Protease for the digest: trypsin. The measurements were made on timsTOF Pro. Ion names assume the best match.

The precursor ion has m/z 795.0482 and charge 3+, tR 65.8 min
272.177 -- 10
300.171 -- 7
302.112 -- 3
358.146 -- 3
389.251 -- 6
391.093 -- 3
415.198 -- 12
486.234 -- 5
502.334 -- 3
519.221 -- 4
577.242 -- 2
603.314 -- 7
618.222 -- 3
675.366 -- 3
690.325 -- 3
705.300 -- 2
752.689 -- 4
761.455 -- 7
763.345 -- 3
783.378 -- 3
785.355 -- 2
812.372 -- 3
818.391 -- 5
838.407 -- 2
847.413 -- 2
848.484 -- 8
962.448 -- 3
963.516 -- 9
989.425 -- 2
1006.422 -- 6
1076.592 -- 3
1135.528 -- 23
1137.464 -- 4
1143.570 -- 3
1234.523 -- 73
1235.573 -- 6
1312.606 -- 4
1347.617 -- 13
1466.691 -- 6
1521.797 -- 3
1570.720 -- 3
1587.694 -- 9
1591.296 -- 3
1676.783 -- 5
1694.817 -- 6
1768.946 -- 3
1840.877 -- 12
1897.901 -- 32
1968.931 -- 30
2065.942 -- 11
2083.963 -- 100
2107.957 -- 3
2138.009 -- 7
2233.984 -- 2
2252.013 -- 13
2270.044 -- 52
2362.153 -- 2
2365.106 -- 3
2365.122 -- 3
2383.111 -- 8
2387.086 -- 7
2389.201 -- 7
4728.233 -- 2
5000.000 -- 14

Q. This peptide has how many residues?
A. Its length is 21 residues.

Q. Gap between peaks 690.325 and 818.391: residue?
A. Observed 128.066, residue mass 128.059, matched to glutamine (Q).

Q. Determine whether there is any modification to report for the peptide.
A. Yes, the peptide is modified: carbamidomethylation on C10.

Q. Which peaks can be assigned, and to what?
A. 389.251 -> y3, 502.334 -> y4, 761.455 -> y7, 848.484 -> y8, 963.516 -> y9, 1076.592 -> y10, 1466.691 -> y13, 783.378 -> y14^2+, 847.413 -> y15^2+, 1840.877 -> y16, 1897.901 -> y17, 1968.931 -> y18, 2083.963 -> y19, 2270.044 -> y20, 1135.528 -> y20^2+, 300.171 -> b2, 415.198 -> b3, 486.234 -> b4, 690.325 -> b6, 818.391 -> b7, 1676.783 -> y15-NH3, 838.407 -> y15-H2O^2+, 2065.942 -> y19-H2O, 2252.013 -> y20-H2O, 272.177 -> a2, 302.112 -> WD internal, 391.093 -> DC(cam)D internal

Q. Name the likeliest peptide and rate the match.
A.
* IWDAGFQVDC(cam)DLDSGTTLNKK, 0.99

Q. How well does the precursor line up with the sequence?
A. We calculate m/z 795.0460, so the error is +2.8 ppm.

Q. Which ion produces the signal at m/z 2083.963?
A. m/z 2083.963 = y19; the last 19 residues (DAGFQVDCDLDSGTTLNKK), charge 1+.

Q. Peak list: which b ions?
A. b2, b3, b4, b6 and b7.